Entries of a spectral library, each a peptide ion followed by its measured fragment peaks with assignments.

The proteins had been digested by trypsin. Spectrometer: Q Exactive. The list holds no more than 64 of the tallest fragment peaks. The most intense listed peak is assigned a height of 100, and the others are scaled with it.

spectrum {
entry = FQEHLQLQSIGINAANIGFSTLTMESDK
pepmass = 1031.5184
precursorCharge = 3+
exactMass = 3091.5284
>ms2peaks
217.134 (11)
228.135 (9) "IN internal"
234.033 (7)
239.960 (6)
245.128 (36)
248.055 (6)
253.083 (6)
257.124 (8) "NAA internal"
285.156 (8) "GIN internal"
319.337 (7)
322.528 (7)
349.171 (28) "y3+"
356.192 (11) "GINA internal"
361.741 (7)
459.532 (8)
478.214 (12) "y4+"
480.281 (7)
486.270 (11)
609.256 (10) "y5+"
626.516 (6)
628.806 (6)
655.319 (10) "b5+"
710.304 (12) "y6+"
733.628 (8)
748.040 (7)
783.385 (8) "b6+"
784.380 (8)
808.818 (11)
950.221 (7)
1011.465 (26) "y9+"
1024.519 (29) "b8+"
1158.530 (12) "y10+"
1166.883 (7)
1197.568 (7)
1207.632 (8)
1215.557 (100) "y11+"
1224.632 (10) "b10+"
1281.654 (15) "b11+"
1329.635 (9)
1395.743 (9)
1442.680 (15) "y13+"
1454.672 (7)
1513.717 (14) "y14+"
1567.756 (9)
1584.735 (7)
1656.360 (7)
1991.253 (7)
2256.263 (7)
3056.482 (8)
}
Confidence in the match: confident

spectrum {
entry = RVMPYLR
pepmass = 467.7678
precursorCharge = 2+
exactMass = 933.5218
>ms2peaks
70.066 (38) "P immonium"
72.082 (32) "V immonium"
74.061 (5)
84.045 (11)
84.082 (21)
86.097 (100) "L/I immonium"
101.072 (9)
102.056 (15)
104.053 (6) "M immonium"
110.072 (14)
112.087 (11) "R-NH3 immonium"
115.087 (6)
116.071 (6)
120.081 (10)
129.103 (16)
130.065 (4)
130.087 (4)
133.043 (3)
136.076 (10) "Y immonium"
140.082 (3)
145.097 (20)
147.113 (6)
156.113 (4)
157.109 (9) "y1-H2O+"
157.134 (5)
158.093 (9) "y1-NH3+"
159.092 (8)
166.087 (3)
169.134 (7)
173.092 (22)
173.129 (5)
175.119 (55) "y1+"
185.129 (5)
187.108 (9)
197.129 (8)
199.181 (3)
201.124 (3)
211.155 (7)
215.139 (3)
239.150 (3) "b2-NH3+"
258.145 (2)
271.176 (6) "y2-NH3+"
274.188 (3)
286.176 (6)
370.191 (3) "b3-NH3+"
387.218 (8) "b3+"
446.237 (6)
459.254 (5) "prec-NH3++"
497.320 (3)
500.284 (3)
531.294 (2) "y4-NH3+"
548.320 (8) "y4+"
577.277 (9)
617.337 (3)
619.339 (4) "a5+"
630.308 (4) "b5-NH3+"
647.334 (15) "b5+"
648.312 (11)
679.361 (9) "y5+"
732.424 (7) "a6+"
760.418 (6) "b6+"
761.394 (5)
778.429 (7) "y6+"
875.483 (5)
}
Confidence in the match: confident

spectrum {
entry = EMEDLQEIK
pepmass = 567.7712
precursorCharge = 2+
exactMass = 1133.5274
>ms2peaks
84.045 (22) "E-H2O immonium"
84.082 (27) "K-NH3 immonium"
86.097 (61) "L/I immonium"
101.072 (13) "Q immonium"
102.056 (51) "a1+"
104.053 (13) "M immonium"
110.072 (24)
120.081 (18)
129.103 (33) "y1-H2O+"
130.087 (34) "y1-NH3+"
136.076 (13)
147.113 (55) "y1+"
166.087 (5)
167.082 (100)
173.129 (6)
175.119 (6)
185.092 (34)
185.165 (5)
195.077 (5)
199.072 (5)
201.123 (8) "DL-CO internal"
204.687 (9)
204.694 (9)
204.698 (6)
204.702 (4)
209.140 (8)
215.085 (22)
227.067 (10) "ED-H2O internal"
228.135 (3)
229.119 (7) "DL internal"
233.096 (32) "a2+"
237.135 (7)
240.098 (4) "QE-H2O internal"
241.082 (3)
242.150 (6) "LQ internal"
242.186 (2) "y2-H2O+"
243.080 (26) "b2-H2O+"
244.166 (7)
245.077 (16) "ED internal"
249.160 (10)
258.109 (12) "QE internal"
258.145 (3)
260.197 (22) "y2+"
261.091 (8) "b2+"
277.155 (5)
312.156 (4)
340.150 (3)
357.177 (4) "DLQ internal"
371.193 (11) "LQE internal"
371.229 (18) "y3-H2O+"
372.123 (7) "b3-H2O+"
389.240 (11) "y3+"
468.208 (5)
469.140 (4)
486.220 (11) "EDLQ internal"
487.150 (13) "b4-H2O+"
499.288 (6) "y4-H2O+"
500.273 (10) "y4-NH3+"
517.298 (9) "y4+"
615.264 (5)
630.383 (16) "y5+"
745.410 (25) "y6+"
856.441 (10) "y7-H2O+"
874.454 (21) "y7+"
}
Confidence in the match: confident